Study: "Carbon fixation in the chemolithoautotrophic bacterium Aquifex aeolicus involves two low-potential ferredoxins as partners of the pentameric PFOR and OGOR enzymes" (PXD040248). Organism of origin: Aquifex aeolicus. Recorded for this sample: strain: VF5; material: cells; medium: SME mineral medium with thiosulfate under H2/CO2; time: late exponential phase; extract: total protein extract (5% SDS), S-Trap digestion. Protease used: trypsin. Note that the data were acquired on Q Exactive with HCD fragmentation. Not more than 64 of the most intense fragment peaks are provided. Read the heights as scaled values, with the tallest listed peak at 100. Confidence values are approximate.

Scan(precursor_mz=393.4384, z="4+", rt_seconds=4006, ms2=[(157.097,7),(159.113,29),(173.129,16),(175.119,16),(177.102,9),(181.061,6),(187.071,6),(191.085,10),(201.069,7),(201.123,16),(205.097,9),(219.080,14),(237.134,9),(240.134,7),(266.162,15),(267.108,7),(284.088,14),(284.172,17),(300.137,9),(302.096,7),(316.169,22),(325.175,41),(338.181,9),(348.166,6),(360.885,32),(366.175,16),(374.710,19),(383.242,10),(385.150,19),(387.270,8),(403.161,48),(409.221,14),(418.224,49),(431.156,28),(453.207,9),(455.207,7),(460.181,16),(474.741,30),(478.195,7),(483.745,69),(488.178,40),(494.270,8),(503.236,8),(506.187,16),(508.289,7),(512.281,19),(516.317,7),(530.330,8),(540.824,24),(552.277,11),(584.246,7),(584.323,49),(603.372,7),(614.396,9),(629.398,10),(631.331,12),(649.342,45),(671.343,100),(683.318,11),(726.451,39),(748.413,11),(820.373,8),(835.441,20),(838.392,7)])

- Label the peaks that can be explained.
  284.172  y2
383.242  y3
512.281  y4
649.342  y5
325.175  y5++
748.413  y6
374.710  y6++
835.441  y7
418.224  y7++
483.745  y8++
302.096  b3
506.187  b5
266.162  y2-H2O
494.270  y4-H2O
631.331  y5-H2O
316.169  y5-H2O++
409.221  y7-H2O++
474.741  y8-H2O++
284.088  b3-H2O
431.156  b4-H2O
488.178  b5-H2O
478.195  a5
157.097  int GV
177.102  int GF-CO
191.085  int MS-CO
201.069  int MS-H2O
205.097  int GF
219.080  int MS
237.134  int VH
267.108  int HE
348.166  int VHE-H2O
366.175  int VHE
453.207  int SVHE
455.207  int MSVH
503.236  int HEVH

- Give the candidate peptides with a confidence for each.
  {"EN[Deamidated]GFGVMSVHEVHK": 0.95}

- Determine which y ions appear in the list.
  y2, y3, y4, y5, y6, y7 and y8.

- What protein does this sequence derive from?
  DUF302 domain-containing protein (aq_598, O66857), residues 27 to 40.

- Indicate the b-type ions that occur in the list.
  b3 and b5.

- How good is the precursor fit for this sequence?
  The calculated m/z equals 393.4384; accordingly, the error equals -0.1 ppm.